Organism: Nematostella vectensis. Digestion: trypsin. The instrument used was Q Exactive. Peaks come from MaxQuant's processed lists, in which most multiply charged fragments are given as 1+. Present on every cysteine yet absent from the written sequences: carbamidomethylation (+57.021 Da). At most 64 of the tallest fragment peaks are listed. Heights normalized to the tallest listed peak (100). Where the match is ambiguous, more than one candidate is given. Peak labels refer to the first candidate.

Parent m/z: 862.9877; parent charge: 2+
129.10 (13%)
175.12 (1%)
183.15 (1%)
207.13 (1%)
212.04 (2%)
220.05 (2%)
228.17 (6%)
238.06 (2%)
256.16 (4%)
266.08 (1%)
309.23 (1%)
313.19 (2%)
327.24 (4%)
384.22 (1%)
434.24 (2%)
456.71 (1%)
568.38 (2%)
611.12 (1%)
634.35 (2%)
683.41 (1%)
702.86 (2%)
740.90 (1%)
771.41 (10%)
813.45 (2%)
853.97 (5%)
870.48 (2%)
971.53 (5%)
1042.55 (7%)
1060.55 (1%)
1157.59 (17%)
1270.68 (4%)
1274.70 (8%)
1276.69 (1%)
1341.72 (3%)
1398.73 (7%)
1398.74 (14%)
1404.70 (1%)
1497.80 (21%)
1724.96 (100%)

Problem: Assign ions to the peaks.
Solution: 175.12 y1, 434.24 y4, 634.35 y6, 771.41 y7, 870.48 y8, 971.53 y9, 1042.55 y10, 1157.59 y11, 1270.68 y12, 1341.72 y13, 1398.74 y14, 1497.80 y15, 813.45 y16++, 228.17 b2, 327.24 b3, 568.38 b6, 683.41 b7, 309.23 b3-H2O, 1274.70 b13-NH3, 853.97 precursor-H2O++, 1724.96 precursor

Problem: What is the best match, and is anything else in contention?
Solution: VKVGALDATVHTVTASR
P(correct): 99%

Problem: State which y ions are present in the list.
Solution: y1, y4, y6, y7, y8, y9, y10, y11, y12, y13, y14, y15 and y16.

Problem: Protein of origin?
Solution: protein disulfide-isomerase (NEMVEDRAFT_v1g117546, A7SGL1), residues 199 to 215.